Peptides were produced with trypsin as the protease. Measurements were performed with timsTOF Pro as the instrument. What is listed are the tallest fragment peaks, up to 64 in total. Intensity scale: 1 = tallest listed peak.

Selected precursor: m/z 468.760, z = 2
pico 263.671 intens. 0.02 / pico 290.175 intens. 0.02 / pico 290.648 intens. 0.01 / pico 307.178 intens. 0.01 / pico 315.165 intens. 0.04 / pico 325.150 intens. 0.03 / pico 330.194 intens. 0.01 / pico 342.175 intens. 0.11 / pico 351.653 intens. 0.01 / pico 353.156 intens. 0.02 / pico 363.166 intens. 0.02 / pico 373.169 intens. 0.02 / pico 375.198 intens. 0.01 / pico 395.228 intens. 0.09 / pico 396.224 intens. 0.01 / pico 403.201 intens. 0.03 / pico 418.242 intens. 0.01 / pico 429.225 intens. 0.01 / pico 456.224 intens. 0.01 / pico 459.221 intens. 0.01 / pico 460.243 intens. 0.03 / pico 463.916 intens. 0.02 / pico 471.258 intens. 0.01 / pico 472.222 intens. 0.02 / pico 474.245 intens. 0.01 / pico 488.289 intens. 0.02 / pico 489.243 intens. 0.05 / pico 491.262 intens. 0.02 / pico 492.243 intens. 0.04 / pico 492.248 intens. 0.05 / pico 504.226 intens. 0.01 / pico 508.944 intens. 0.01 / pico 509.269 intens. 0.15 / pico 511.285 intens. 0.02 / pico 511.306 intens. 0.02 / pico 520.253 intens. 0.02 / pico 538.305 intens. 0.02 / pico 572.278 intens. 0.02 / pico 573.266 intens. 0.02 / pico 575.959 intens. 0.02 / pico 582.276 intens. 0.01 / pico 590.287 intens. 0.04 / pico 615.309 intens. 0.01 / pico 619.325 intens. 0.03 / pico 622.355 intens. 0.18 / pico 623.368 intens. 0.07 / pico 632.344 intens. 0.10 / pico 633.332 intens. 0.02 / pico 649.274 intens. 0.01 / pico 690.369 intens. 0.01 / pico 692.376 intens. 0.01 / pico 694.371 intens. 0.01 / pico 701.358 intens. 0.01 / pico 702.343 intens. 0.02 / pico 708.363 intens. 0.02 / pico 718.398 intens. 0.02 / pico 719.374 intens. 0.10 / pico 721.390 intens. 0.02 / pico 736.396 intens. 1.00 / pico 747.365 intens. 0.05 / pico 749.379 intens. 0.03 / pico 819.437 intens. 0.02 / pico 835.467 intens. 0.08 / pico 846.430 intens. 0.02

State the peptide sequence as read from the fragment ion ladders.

Precursor (2+) at m/z 468.760: neutral mass 935.505 Da.

Starting from water plus a proton (19.018), the y series reads from the C-terminus:
y ion 395.228: +376.210 = a gap (residues unknown)
y ion 509.269: +114.041 = N
y ion 622.355: +113.086 = L/I
y ion 736.396: +114.041 = N
y ion 835.467: +99.071 = V
Subtract the last y ion from the whole peptide (MH+): 101.05 = T

Together the steps give TVNLN<gap 376.210>, with each open stretch written as its mass. L stands for leucine or isoleucine, which have the same mass.

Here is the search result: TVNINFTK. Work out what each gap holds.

Gap 376.210 -> FTK (376.211)
Its calculated mass is 935.508 Da, and the precursor gives 935.505.

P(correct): 99%
Peaks accounted for: [(395.228, "y3"), (509.269, "y4"), (622.355, "y5"), (736.396, "y6"), (835.467, "y7"), (418.242, "y7^2+"), (315.165, "b3"), (491.262, "y4-H2O"), (492.243, "y4-NH3"), (718.398, "y6-H2O"), (719.374, "y6-NH3"), (460.243, "precursor-NH3^2+"), (342.175, "int. NIN"), (363.166, "int. NFT"), (489.243, "int. NINF")]